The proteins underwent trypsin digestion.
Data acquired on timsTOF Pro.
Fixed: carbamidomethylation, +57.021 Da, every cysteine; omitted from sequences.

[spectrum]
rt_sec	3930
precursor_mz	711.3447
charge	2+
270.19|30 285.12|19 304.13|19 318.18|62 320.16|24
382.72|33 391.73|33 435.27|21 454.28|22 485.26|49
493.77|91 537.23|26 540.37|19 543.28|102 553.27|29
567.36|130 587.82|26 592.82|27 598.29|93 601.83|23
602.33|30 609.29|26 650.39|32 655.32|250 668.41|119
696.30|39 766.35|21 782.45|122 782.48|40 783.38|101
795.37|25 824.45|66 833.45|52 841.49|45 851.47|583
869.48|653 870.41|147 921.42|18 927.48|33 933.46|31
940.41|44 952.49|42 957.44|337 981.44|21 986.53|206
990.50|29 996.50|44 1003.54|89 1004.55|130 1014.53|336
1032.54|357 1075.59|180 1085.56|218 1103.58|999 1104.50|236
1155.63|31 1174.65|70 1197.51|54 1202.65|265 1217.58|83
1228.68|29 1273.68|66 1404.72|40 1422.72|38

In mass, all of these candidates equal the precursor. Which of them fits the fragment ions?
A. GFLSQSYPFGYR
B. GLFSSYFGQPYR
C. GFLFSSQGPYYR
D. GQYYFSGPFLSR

Choose C, GFLFSSQGPYYR.

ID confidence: 0.99
Interpreted peaks:
  957.44 y8
  655.32 y5
  1104.50 y9
  870.41 y7
  783.38 y6
  598.29 y4
  1217.58 y10
  318.18 b3
  940.41 y8-NH3
  609.29 y10++
  766.35 y6-NH3